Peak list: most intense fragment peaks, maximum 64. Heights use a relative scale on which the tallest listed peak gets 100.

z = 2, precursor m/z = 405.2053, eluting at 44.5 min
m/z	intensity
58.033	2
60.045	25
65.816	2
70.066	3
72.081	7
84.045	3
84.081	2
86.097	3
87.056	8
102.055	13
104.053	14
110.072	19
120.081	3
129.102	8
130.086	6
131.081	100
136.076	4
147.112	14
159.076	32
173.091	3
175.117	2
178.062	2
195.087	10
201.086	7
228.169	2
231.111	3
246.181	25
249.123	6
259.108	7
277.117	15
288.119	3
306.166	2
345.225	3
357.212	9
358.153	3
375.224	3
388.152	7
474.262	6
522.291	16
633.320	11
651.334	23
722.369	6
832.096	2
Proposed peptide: SAEFEVK
Chance of being right: 0.99
Mods: none
Precursor mass error: -0.8 ppm
Matched intensity: 79%
Bonds covered: 6 of 6
From protein: Complement C3 (C3, Q2UVX4)
Protein positions: 218-224
Taxon: Bos taurus
Observed mass: 808.396 Da
Fragment annotation:
60.045	a1
72.081	V immonium
84.045	E-H2O immonium
84.081	K-NH3 immonium
102.055	E immonium
120.081	F immonium
129.102	y1-H2O
130.086	y1-NH3
131.081	a2
147.112	y1
159.076	b2
173.091	internal-AE-CO
201.086	internal-AE
228.169	y2-H2O
246.181	y2
249.123	internal-EF-CO
259.108	internal-EF-H2O
277.117	internal-EF
288.119	b3
357.212	y3-H2O
375.224	y3
522.291	y4
633.320	y5-H2O
651.334	y5
722.369	y6

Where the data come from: The protease used was trypsin. Acquisition instrument: Q Exactive Plus.